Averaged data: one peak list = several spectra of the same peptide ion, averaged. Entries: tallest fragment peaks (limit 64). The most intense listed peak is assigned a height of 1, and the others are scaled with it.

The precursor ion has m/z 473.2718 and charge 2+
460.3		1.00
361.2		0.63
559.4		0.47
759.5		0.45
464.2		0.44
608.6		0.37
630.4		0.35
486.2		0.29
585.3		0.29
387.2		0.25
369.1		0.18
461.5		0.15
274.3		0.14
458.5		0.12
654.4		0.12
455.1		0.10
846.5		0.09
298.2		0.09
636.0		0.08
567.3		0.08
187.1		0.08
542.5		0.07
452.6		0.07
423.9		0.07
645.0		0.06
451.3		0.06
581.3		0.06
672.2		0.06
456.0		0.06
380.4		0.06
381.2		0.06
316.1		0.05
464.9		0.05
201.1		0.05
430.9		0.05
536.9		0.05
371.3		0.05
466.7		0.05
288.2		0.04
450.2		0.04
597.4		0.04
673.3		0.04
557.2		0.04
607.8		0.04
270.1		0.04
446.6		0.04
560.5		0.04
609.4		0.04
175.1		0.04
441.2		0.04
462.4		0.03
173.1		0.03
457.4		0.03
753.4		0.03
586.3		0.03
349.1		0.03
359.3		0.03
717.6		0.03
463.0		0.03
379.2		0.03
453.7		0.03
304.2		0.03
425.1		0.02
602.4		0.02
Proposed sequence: VSEAVVSVR (0.99)
Modifications: none
Explained intensity: 68%
Backbone bonds with an ion: 8 of 8
Source protein: ATP-binding cassette subfamily C member 4 (Abcc4, F1M3J4)
Location: 376-384
Protein's organism: Rattus norvegicus
Peaks accounted for:
460.3		1.00 y4
361.2		0.63 y3
559.4		0.47 y5
759.5		0.45 y7
464.2		0.44 precursor-H2O^2
608.6		0.37 ?
630.4		0.35 y6
486.2		0.29 b5
585.3		0.29 b6
387.2		0.25 b4
369.1		0.18 b4-H2O
461.5		0.15 ?
274.3		0.14 y2
458.5		0.12 ?
654.4		0.12 b7-H2O
455.1		0.10 ?
846.5		0.09 y8
298.2		0.09 b3-H2O
636.0		0.08 ?
567.3		0.08 b6-H2O
187.1		0.08 b2
542.5		0.07 ?
452.6		0.07 ?
423.9		0.07 ?
645.0		0.06 ?
451.3		0.06 ?
581.3		0.06 ?
672.2		0.06 ?
456.0		0.06 ?
380.4		0.06 ?
381.2		0.06 ?
316.1		0.05 b3
464.9		0.05 ?
201.1		0.05 ?
430.9		0.05 ?
536.9		0.05 ?
371.3		0.05 ?
466.7		0.05 ?
288.2		0.04 a3
450.2		0.04 ?
597.4		0.04 ?
673.3		0.04 ?
557.2		0.04 ?
607.8		0.04 ?
270.1		0.04 ?
446.6		0.04 ?
560.5		0.04 y5+i
609.4		0.04 ?
175.1		0.04 y1
441.2		0.04 ?
462.4		0.03 ?
173.1		0.03 ?
457.4		0.03 ?
753.4		0.03 b8-H2O
586.3		0.03 b6+i
349.1		0.03 ?
359.3		0.03 ?
717.6		0.03 ?
463.0		0.03 ?
379.2		0.03 ?
453.7		0.03 ?
304.2		0.03 ?
425.1		0.02 ?
602.4		0.02 ?

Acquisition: Taxon: Rattus norvegicus. Precursors were fragmented using CID. MS2 resolution: low (0.5 m/z tolerance).